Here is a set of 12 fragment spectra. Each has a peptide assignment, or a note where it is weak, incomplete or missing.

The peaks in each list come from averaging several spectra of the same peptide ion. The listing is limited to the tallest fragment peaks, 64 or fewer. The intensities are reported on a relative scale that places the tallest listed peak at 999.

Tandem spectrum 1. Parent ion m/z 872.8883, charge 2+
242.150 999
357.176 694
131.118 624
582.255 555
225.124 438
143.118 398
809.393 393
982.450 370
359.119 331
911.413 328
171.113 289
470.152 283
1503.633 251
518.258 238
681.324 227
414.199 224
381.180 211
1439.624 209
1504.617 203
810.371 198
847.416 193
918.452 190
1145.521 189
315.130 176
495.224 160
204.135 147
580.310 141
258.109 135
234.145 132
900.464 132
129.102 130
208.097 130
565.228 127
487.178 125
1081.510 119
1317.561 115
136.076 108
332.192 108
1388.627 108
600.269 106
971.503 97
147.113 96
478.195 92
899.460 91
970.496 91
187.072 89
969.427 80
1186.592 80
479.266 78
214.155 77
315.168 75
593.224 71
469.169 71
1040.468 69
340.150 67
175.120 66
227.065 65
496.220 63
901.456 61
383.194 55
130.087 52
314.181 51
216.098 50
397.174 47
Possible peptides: {"IQDAD(cam)YATEVSNM(ox)SK": "almost certain"}
Ions assigned: y1-H2O at 129.102, y1-NH3 at 130.087, Imm-Y at 136.076, y1 at 147.113, internal DA at 187.072, a2 at 214.155, b2-NH3 at 225.124, y2 at 234.145, b2 at 242.150, internal QDA at 315.130, b3-NH3 at 340.150, b3 at 357.176, internal DAD(cam) at 359.119, y3 at 381.180, y7-NH3 2+ at 397.174, y4-NH3 at 478.195, internal QDAD(cam) at 487.178, y4 at 495.224, y4 isotope at 496.220, y5-CH4SO at 518.258, y5-NH3 at 565.228, y5 at 582.255, b5 at 600.269, y6 at 681.324, y7 at 810.371, y8-CH4SO at 847.416, y8 at 911.413, y9-CH4SO at 918.452, y9 at 982.450, y10-CH4SO at 1081.510, y10 at 1145.521, y11 at 1317.561, y13-CH4SO at 1439.624, y13 at 1503.633, y13 isotope at 1504.617

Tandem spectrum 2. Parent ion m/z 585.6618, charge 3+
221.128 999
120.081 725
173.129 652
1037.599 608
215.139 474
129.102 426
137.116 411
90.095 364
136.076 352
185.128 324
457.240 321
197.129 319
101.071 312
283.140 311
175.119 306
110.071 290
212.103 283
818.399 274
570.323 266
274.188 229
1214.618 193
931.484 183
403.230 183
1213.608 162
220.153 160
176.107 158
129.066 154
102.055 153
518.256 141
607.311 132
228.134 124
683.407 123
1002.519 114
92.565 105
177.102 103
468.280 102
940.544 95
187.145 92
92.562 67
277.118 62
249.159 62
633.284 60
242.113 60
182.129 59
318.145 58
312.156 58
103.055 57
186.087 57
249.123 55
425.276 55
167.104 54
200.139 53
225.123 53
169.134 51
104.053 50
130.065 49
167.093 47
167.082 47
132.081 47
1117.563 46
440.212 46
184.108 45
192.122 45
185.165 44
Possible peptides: {"EISLM(ox)KPGSLLINASR(+10)": "highly likely"}
Ions assigned: a1 at 102.055, Imm-M at 104.053, y1 at 185.128, a2 at 215.139, b2-H2O at 225.123, internal PGS at 242.113, b3-H2O at 312.156, y4-NH3 at 440.212, y4 at 457.240, internal PGSLL at 468.280, y5 at 570.323, y6 at 683.407, y9 at 940.544, y10 at 1037.599

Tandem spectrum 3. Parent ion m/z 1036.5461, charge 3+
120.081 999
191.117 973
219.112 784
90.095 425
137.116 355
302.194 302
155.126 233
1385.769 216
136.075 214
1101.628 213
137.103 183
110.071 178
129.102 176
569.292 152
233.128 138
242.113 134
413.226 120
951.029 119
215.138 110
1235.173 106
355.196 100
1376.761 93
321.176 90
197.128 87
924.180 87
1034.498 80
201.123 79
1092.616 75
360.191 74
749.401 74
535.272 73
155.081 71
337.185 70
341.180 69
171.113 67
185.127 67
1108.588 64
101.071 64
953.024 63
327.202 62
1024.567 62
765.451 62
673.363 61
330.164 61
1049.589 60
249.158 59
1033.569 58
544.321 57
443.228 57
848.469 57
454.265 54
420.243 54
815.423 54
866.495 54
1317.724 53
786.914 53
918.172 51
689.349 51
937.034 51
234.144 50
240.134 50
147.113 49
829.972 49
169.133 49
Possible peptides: {"IGSTIK(+8)TDREIELDGVTYPYVTIDVSSK": "highly likely"}
Ions assigned: y1-H2O at 129.102, Imm-Y at 136.075, y1 at 147.113, b2 at 171.113, y2 at 234.144, b3-H2O at 240.134, y3 at 321.176, b4-H2O at 341.180, y4 at 420.243, b5-H2O at 454.265, y5 at 535.272, y7 at 749.401, y8 at 848.469, y10 at 1108.588

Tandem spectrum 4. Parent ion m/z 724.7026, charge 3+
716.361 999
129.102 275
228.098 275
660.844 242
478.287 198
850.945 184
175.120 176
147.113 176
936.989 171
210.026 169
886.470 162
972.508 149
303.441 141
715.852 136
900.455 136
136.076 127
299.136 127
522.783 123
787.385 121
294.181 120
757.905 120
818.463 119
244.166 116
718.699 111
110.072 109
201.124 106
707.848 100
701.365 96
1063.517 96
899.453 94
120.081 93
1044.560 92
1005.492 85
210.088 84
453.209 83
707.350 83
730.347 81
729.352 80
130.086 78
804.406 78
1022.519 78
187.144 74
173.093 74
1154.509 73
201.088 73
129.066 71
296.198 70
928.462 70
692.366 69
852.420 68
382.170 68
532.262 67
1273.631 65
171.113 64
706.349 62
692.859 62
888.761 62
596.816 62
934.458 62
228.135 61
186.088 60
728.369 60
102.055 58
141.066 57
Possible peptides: {"(carb)-ANATAWLKDNPETAKEIEK": "almost certain"}
Ions assigned: Imm-E at 102.055, y1-H2O at 129.102, y1-NH3 at 130.086, y1 at 147.113, y9 2+ at 522.783, y12-H2O 2+ at 692.366, y12-H2O 2+ isotope at 692.859, y12 2+ at 701.365, parent-H2O 3+ at 718.699, y13 2+ at 757.905, y7 at 818.463, y14 2+ at 850.945, y15 2+ at 886.470, y16 2+ at 936.989, y17 2+ at 972.508, y9 at 1044.560, y11 at 1273.631

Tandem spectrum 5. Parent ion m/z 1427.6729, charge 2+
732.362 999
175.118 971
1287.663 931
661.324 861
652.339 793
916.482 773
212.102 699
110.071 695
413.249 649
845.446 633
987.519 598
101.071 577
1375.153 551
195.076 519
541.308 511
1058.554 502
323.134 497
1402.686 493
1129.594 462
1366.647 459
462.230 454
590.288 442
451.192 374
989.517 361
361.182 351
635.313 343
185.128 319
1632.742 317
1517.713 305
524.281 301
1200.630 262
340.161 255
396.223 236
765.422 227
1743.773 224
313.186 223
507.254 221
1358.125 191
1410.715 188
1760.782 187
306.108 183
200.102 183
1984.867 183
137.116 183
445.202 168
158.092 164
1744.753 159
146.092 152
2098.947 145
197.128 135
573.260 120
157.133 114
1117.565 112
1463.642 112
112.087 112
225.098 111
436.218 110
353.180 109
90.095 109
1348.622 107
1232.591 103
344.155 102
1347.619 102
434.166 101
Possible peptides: {"LAQM(cam)QQLSHQDDDSAAAAALAAQTGER": "highly likely", "LAQMQQLSH(cam)QDDDSAAAAALAAQTGER": "less likely"}
The peaks do not settle the modification site.
Ions assigned (best match): Imm-Q at 101.071, Imm-H at 110.071, Imm-R-NH3 at 112.087, a2 at 157.133, y1-NH3 at 158.092, y1 at 175.118, b2 at 185.128, internal AQ at 200.102, internal SH at 225.098, b3 at 313.186, y3-NH3 at 344.155, y3 at 361.182, y4-NH3 at 445.202, y4 at 462.230, y5-NH3 at 573.260, y5 at 590.288, y6 at 661.324, y7 at 732.362, y8 at 845.446, y9 at 916.482, y10 at 987.519, y11 at 1058.554, y12 at 1129.594, y13 at 1200.630, y14 at 1287.663, y15 at 1402.686, y16 at 1517.713, y17 at 1632.742, y18-NH3 at 1743.773, y18-NH3 isotope at 1744.753

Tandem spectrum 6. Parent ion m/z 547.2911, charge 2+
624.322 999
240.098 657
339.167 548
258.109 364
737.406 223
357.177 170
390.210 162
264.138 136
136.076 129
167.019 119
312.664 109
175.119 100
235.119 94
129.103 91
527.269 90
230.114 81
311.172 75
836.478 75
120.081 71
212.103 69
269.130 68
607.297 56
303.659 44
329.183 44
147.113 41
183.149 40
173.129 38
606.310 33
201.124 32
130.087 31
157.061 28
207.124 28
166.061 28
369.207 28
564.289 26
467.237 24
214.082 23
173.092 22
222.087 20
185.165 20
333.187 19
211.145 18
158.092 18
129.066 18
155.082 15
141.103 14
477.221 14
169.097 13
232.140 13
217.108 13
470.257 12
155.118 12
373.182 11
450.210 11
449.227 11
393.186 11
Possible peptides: {"(fo)-GATVLPHGTGR": "highly likely", "GAT(fo)VLPHGTGR": "less likely"}
The peaks do not settle the modification site.
Ions assigned (best match): a2 at 129.066, internal AT-H2O at 155.082, b2 at 157.061, y1-NH3 at 158.092, internal AT at 173.092, internal TV-CO at 173.129, y1 at 175.119, internal LP-CO at 183.149, internal TV at 201.124, internal PH-CO at 207.124, internal LP at 211.145, a3 at 230.114, y2 at 232.140, internal PH at 235.119, b3-H2O at 240.098, b3 at 258.109, y5 2+ at 264.138, y6-H2O 2+ at 303.659, y6 2+ at 312.664, a4 at 329.183, y3 at 333.187, b4-H2O at 339.167, b4 at 357.177, y7 2+ at 369.207, y4-NH3 at 373.182, y4 at 390.210, internal PHGT at 393.186, internal PHGTG at 450.210, b5 at 470.257, y5 at 527.269, y6-H2O at 606.310, y6-NH3 at 607.297, y6 at 624.322, y7 at 737.406, y8 at 836.478

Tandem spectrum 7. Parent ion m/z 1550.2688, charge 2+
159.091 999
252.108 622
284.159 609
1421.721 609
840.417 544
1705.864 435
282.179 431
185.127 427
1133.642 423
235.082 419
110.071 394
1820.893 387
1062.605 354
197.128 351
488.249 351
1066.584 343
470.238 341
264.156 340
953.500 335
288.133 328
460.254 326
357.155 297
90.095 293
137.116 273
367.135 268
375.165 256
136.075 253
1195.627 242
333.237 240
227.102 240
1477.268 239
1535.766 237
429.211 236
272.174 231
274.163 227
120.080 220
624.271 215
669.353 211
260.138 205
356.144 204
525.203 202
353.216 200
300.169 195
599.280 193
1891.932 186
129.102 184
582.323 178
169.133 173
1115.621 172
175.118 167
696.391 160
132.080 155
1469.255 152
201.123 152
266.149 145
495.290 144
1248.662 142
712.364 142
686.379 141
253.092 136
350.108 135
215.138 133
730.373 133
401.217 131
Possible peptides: {"ISTWLELMK(cm)ADGINPEELLGNSSAAAPR(cm)": "about even"}
Ions assigned: Imm-W at 159.091, b2 at 201.123, b3-H2O at 284.159, y3 at 401.217, a4 at 460.254, b4-H2O at 470.238, b4 at 488.249, b6-H2O at 712.364, b6 at 730.373, y16-NH3 2+ at 840.417

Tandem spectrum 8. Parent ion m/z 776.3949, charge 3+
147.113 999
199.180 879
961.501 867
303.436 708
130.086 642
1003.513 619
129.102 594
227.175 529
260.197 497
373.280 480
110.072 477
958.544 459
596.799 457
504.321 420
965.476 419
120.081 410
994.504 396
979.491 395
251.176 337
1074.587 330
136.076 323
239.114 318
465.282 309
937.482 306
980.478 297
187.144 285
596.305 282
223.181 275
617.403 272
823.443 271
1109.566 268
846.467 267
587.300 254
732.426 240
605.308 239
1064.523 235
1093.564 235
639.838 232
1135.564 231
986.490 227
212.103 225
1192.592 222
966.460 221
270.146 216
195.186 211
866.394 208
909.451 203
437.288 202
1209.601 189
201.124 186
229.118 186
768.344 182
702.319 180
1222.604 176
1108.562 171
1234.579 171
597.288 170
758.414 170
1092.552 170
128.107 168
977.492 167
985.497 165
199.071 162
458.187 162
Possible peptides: {"IITHPNFNGNTLD(co2)NDIMLIK": "almost certain"}
Ions assigned: Imm-H at 110.072, Imm-F at 120.081, y1-H2O at 129.102, y1-NH3 at 130.086, y1 at 147.113, y3 2+ at 187.144, a2 at 199.180, internal DI-CO at 201.124, internal PN at 212.103, b2 at 227.175, internal DI at 229.118, internal TH at 239.114, y2 at 260.197, y3 at 373.280, a4 at 437.288, b4 at 465.282, y4 at 504.321, b11-H2O 2+ at 596.305, b11-NH3 2+ at 596.799, b11 2+ at 605.308, y5 at 617.403, y6 at 732.426, b7 at 823.443, y7 at 846.467, b8 at 937.482, b9-NH3 at 977.492, b9 at 994.504, b10 at 1108.562, b11-NH3 at 1192.592, b11 at 1209.601

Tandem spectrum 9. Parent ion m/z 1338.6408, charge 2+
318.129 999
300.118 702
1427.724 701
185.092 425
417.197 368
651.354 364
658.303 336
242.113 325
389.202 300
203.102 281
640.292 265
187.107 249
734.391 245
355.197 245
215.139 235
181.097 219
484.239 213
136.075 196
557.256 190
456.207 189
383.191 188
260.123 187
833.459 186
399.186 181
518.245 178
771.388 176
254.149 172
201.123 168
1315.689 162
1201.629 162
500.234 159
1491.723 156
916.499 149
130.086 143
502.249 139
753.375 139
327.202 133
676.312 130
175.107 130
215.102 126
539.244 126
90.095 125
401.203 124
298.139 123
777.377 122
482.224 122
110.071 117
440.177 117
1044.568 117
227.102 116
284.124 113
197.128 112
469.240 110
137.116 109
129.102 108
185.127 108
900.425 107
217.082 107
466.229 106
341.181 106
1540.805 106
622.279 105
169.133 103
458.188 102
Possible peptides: {"TTDVTGTIELPEGVEM(ox)VM(cam)PGD(cam)NIK": "less likely", "TTDVTGTIELPEGVE(cam)M(ox)VM(cam)PGDNIK": "less likely", "TTDVTGTIELPE(cam)GVEM(ox)VM(cam)PGDNIK": "less likely"}
The peaks do not settle the modification site.
Ions assigned (best match): y1-H2O at 129.102, y1-NH3 at 130.086, a2 at 175.107, b2-H2O at 185.092, b2 at 203.102, internal TGT-H2O at 242.113, internal TGT at 260.123, internal PEG at 284.124, b3-H2O at 300.118, b3 at 318.129, internal PEGV at 383.191, a4 at 389.202, b4-H2O at 399.186, internal GTIE at 401.203, b4 at 417.197, b5-H2O at 500.234, b5 at 518.245, b6-H2O at 557.256, b7-H2O at 658.303, b7 at 676.312, b8-H2O at 771.388, b9-H2O at 900.425

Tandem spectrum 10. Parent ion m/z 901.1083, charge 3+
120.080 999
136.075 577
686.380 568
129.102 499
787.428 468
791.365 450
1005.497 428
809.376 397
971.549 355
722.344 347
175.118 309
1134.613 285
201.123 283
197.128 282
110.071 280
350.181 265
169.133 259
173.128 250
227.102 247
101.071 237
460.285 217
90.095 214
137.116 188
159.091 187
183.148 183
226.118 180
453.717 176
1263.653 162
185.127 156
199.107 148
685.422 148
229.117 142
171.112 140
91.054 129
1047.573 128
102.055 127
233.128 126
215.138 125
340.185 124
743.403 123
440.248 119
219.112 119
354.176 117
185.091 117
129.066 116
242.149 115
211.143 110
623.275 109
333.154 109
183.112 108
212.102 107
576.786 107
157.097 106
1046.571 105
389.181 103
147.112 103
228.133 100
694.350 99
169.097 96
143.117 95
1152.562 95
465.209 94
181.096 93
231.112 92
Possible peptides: {"(succ)-NHDTGVSPVFAGGVEYAITPEIATR": "highly likely"}
Ions assigned: Imm-E at 102.055, Imm-H at 110.071, Imm-F at 120.080, Imm-Y at 136.075, y1 at 175.118, internal FAGG at 333.154, internal PEI at 340.185, y4 at 460.285, y6 at 686.380, y7 at 787.428, y9 at 971.549, y10 at 1134.613, y11 at 1263.653

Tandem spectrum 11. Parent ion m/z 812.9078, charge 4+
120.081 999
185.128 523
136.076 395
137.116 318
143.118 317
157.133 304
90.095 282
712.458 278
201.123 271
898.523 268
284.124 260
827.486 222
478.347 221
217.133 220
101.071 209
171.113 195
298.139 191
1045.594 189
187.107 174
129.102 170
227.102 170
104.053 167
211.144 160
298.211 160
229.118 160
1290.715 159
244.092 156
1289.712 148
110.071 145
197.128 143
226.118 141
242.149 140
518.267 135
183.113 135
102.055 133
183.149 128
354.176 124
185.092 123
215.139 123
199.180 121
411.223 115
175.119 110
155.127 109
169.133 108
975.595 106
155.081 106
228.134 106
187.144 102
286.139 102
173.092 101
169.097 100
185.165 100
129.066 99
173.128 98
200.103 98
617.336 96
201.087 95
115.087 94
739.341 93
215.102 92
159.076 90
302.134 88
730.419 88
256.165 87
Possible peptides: {"GINESDMVLMPDASTAVIDPFFADSTLIIR(+10)": "highly likely"}
Ions assigned: Imm-E at 102.055, Imm-M at 104.053, Imm-F at 120.081, a2 at 143.118, b2 at 171.113, y1 at 185.128, internal PDA at 284.124, y2 at 298.211, y6 at 712.458, y7 at 827.486, y8 at 898.523, y9 at 1045.594, y11 at 1289.712, y11 isotope at 1290.715

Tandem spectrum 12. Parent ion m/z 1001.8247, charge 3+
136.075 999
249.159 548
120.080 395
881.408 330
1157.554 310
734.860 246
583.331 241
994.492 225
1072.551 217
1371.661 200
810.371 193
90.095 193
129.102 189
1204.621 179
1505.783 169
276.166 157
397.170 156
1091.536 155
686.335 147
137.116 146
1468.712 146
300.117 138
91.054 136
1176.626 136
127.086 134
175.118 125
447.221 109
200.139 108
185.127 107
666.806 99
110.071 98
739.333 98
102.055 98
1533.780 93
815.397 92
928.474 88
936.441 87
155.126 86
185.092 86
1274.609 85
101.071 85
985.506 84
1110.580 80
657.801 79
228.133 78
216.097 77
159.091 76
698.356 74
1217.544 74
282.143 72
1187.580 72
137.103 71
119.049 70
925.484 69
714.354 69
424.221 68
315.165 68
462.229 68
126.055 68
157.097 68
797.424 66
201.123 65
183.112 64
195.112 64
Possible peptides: {"KAEQWATGLKY(carb)DANNIYLAANYGETR": "almost certain"}
Ions assigned: Imm-Q at 101.071, Imm-E at 102.055, Imm-Y at 136.075, Imm-W at 159.091, y1 at 175.118, b2-NH3 at 183.112, b2 at 200.139, y2 at 276.166, y4 at 462.229, b6 at 714.354, y6 at 739.333, y7 at 810.371, b7 at 815.397, y8 at 881.408, b9 at 985.506, y9 at 994.492, y10 at 1157.554

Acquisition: Organism: Escherichia coli. Fragmentation technique: HCD.